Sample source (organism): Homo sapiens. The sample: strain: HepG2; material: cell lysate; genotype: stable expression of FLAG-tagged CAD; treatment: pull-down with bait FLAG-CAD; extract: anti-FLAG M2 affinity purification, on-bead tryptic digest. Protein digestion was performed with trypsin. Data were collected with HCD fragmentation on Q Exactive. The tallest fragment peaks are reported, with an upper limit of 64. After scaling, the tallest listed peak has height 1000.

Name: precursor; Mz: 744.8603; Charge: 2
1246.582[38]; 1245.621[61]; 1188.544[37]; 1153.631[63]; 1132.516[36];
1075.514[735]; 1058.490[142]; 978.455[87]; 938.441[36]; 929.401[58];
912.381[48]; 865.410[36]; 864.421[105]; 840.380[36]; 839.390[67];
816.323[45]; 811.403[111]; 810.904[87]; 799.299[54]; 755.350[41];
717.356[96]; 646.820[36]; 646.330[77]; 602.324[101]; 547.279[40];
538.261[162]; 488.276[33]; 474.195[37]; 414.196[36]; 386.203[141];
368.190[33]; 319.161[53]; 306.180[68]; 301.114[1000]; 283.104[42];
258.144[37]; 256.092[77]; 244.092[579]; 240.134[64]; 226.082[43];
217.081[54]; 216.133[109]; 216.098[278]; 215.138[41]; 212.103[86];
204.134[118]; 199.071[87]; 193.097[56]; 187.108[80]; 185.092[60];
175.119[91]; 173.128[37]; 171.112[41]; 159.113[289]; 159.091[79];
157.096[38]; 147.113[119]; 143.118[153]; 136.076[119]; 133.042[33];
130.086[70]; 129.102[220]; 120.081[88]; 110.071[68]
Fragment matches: 147.113 y1+ +K; 488.276 y4+ +NNI; 602.324 y5+ +N; 717.356 y6+ +D; 864.421 y7+ +F; 978.455 y8+ +N; 1075.514 y9+ +P; 538.261 y9++; 1245.621 y11+ +GL; 244.092 b2+ +[+57.0215]-GE; 301.114 b3+ +G; 414.196 b4+ +L; 129.102 y1-H2O+; 130.086 y1-NH3+; 1058.490 y9-NH3+; 226.082 b2-H2O+; 283.104 b3-H2O+; 216.098 a2+; 386.203 a4+; 143.118 GL-CO internal; 171.112 GL internal; 212.103 PN internal; 474.195 PNFD internal; 120.081 imm. F
Proposed peptide: [+57.0215]-GEGLPNFDNNNIK
Estimated probability: 0.45
Lower-ranked matches: GE[+57.0215]GLPNFDNNNIK (0.25)